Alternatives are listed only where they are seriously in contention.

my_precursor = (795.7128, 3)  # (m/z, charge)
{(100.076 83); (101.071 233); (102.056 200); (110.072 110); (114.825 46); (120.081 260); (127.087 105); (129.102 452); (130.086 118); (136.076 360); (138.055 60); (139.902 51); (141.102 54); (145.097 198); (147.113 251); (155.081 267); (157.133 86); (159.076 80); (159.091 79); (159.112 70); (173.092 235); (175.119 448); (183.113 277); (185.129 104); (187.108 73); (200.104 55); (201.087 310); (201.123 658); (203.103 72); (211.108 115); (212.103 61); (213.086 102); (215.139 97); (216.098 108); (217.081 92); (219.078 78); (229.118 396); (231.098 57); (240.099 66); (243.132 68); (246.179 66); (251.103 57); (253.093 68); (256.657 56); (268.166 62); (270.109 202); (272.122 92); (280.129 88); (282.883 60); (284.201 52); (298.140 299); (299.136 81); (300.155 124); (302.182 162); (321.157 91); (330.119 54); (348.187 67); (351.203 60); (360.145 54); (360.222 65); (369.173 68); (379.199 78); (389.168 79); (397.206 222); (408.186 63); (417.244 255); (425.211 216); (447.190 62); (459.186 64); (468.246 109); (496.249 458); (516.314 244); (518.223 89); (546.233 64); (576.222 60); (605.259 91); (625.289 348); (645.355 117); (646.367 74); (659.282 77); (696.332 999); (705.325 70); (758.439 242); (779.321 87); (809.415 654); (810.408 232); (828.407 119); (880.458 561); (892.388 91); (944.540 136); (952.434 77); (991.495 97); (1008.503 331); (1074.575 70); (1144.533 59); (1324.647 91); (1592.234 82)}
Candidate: EVSVAEAM[Oxidation]VETSQQAIAEASYR
Assignment confidence: high
Modifications: oxidation on M8; Chemical formula: C99H161N27O39S; Backbone bonds with an ion: 10 of 21; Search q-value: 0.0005; Protein: Rubredoxin-like domain-containing protein (PHATRDRAFT_50464, B7GE71); Position in protein: 331-352; Stretches of unproven order: E1-V2, S3-E10, T11-Q13, S20-Y21
Fragment assignments: 101.071: immonium Q, 102.056: a1, 136.076: immonium Y, 157.133: int(AI-CO), 159.076: int(AS), 159.112: int(VS-CO), 173.092: int(AE-CO), 175.119: y1, 185.129: int(AI), 187.108: int(VS), 200.104: int(QA), 201.087: int(AE), 201.123: a2, 203.103: int(ET-CO), 211.108: b2-H2O, 213.086: int(ET-H2O), 216.098: int(SQ), 219.078: int(AM[Oxidation]), 229.118: b2, 231.098: int(ET), 251.103: int(SY), 272.122: int(AEA), 298.140: b3-H2O, 300.155: int(VAE), 321.157: y2-NH3, 397.206: b4-H2O, 408.186: y3-NH3, 425.211: y3, 447.190: int(EAM[Oxidation]V), 468.246: b5-H2O, 496.249: y4, 625.289: y5, 696.332: y6, 809.415: y7, 880.458: y8, 991.495: y9-NH3, 1008.503: y9, 1144.533: b11-H2O, 1324.647: y12

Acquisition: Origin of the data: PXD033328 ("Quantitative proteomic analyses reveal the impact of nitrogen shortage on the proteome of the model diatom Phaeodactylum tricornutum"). The sample is from Phaeodactylum tricornutum. Conditions of this sample: strain: Pt1 CCMP2561; material: cells; time: 7 days. Digest: trypsin. Mass spectrometer: Q Exactive HF. Fragmentation method: HCD.